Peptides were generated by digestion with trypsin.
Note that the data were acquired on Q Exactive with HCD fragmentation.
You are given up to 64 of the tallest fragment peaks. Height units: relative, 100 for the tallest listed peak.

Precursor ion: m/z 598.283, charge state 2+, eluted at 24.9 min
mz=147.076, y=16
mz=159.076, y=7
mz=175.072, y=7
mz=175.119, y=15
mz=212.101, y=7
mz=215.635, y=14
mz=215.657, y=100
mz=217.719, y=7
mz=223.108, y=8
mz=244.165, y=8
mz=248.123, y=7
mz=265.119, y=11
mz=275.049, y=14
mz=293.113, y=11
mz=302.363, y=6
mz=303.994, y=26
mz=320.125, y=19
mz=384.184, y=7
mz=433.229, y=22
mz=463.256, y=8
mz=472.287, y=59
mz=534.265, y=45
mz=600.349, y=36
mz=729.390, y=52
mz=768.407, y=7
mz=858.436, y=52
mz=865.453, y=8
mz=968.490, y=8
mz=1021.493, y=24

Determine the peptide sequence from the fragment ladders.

The neutral mass is 1194.551 Da for the 2+ precursor at m/z 598.283.

y series (read from the C-terminus; start 19.018, water plus a proton):
y1 175.119: +156.101 = R
y(n) 472.287: +297.168 = an unread stretch
y(n) 600.349: +128.062 = Q
y(n) 729.390: +129.041 = E
y(n) 858.436: +129.046 = E
y(n) 1021.493: +163.057 = Y
Going from the last y ion to the whole peptide (MH+): 174.07 = tentatively S + S

That gives [gap 174.07]YEEQ[gap 297.168]R; these steps do not settle the rest.

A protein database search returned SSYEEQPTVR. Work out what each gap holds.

174.07 = SS (calculated 174.064)
297.168 = PTV (calculated 297.169)
The peptide's calculated mass is 1194.552 Da.

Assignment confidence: 99%
Explained peaks: {"y4": 472.287, "y7": 858.436, "y6": 729.390, "y5": 600.349, "y8": 1021.493, "b3-H2O": 320.125, "a2": 147.076, "y1": 175.119, "YE-CO internal": 265.119, "YE internal": 293.113, "b2": 175.072}